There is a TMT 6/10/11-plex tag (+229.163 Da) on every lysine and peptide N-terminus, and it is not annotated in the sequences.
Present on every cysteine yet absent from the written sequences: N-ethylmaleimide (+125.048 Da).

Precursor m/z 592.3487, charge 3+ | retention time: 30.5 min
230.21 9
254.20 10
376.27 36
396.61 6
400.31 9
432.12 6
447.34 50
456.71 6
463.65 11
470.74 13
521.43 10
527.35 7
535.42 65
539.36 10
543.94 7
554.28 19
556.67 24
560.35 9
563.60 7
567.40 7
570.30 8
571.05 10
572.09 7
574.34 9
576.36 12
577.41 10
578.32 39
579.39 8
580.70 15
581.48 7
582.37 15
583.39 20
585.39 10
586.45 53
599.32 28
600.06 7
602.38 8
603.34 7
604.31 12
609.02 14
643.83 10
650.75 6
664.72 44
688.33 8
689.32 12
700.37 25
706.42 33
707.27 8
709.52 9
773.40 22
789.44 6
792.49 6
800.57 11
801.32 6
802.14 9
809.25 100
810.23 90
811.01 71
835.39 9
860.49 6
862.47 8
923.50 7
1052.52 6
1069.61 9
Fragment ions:
| m/z | ion |
|---|---|
| 376.27 | y1 |
| 400.31 | b2 |
| 447.34 | y2 |
| 470.74 | b7^2+ |
| 535.42 | b8^2+ |
| 539.36 | b3-17 |
| 560.35 | y3-18 |
| 578.32 | y3 |
| 579.39 | y3 isotope |
| 586.45 | prec-18^3+ |
| 599.32 | b9^2+ |
| 664.72 | b10^2+ |
| 688.33 | y10^2+ or y4-18 |
| 700.37 | b11^2+ |
| 706.42 | y4 |
| 707.27 | y4 isotope |
| 835.39 | y5 |
| 1069.61 | b8 |
Potential peptides:
1. GIRPSSLEQMAK (99%)
Elemental formula: C71[13C]8H137N19[15N]2O22S
Precursor mass error: +3.7 ppm
Explained intensity: 40%
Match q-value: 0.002
Protein match: Trifunctional enzyme subunit beta, mitochondrial (Hadhb, Q99JY0)
Protein positions: 281-292
Observed mass: 1774.024 Da

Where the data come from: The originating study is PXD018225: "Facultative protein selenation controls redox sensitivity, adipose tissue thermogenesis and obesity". The sample was sourced from Mus musculus. Proteins were cut into peptides with trypsin. Acquired on LTQ Orbitrap Velos with CID. The fragment scans are low resolution (about ±0.5 m/z).